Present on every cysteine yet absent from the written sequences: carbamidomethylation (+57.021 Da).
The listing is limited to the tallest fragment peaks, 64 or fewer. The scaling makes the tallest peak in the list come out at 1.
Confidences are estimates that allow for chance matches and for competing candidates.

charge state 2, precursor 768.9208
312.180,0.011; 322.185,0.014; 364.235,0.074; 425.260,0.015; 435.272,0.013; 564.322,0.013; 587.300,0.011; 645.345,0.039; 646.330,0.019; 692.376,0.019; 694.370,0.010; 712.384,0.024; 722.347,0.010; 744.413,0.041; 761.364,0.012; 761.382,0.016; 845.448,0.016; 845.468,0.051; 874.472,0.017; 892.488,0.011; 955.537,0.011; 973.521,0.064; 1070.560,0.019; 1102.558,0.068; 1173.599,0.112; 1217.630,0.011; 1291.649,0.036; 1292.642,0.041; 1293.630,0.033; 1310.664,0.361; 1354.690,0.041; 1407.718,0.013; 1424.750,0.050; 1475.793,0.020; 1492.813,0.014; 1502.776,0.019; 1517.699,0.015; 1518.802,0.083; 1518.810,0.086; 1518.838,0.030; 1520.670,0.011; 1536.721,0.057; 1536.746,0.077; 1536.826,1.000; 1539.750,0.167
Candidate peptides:
1. ILHAEQTVGYIHR 0.99
PTMs: none; Formula: C69H109N21O19; Mass error: +4.0 ppm; Matched intensity: 71%; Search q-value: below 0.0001; Source protein: NADH-quinone oxidoreductase subunit D (nuoD, A0A3M7LFQ2); Residues: 50-62; Organism: Chryseobacterium nematophagum; Observed mass: 1535.827 Da
Peak identities: 1536.826: precursor, 1310.664: y11, 1173.599: y10, 364.235: b3, 1102.558: y9, 973.521: y8, 845.468: y7, 744.413: y6, 1292.642: y11-H2O, 645.345: y5, 1293.630: y11-NH3, 712.384: y12^2, 692.376: b6, 874.472: b8-H2O, 425.260: y3, 322.185: LHA internal, 435.272: b4, 564.322: b5, 312.180: y2, 892.488: b8, 587.300: y10^2

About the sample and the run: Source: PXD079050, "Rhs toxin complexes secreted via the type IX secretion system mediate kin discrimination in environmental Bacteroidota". Sample: Chryseobacterium nematophagum. Sample details: material: culture supernatant (secreted proteins); time: overnight culture; extract: TCA precipitation. Proteins were cut into peptides with trypsin. MS used: timsTOF HT.